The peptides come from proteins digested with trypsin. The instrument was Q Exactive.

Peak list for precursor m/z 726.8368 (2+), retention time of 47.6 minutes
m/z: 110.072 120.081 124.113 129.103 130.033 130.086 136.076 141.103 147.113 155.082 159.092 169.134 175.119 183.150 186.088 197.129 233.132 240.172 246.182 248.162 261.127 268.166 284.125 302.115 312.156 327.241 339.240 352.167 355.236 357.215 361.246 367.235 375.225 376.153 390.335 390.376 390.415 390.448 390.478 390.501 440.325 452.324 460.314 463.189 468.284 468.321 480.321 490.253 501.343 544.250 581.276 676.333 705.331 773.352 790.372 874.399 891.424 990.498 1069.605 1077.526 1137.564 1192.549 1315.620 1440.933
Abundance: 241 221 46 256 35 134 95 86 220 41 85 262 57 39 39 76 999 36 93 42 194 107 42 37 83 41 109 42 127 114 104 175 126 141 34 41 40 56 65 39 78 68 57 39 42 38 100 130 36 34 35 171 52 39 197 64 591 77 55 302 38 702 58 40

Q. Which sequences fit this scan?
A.
  M(+15.99)IDSVTNWDEVK [99%]

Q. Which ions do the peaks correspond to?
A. 147.113 y1; 246.182 y2; 375.225 y3; 490.253 y4; 676.333 y5; 790.372 y6; 891.424 y7; 990.498 y8; 1077.526 y9; 1192.549 y10; 261.127 b2; 376.153 b3; 463.189 b4; 129.103 y1-H2O; 130.086 y1-NH3; 357.215 y3-H2O; 773.352 y6-NH3; 874.399 y7-NH3; 197.129 b2-CH4SO; 312.156 b3-CH4SO; 544.250 b5-H2O; 233.132 a2; 302.115 int(WD); 159.092 imm W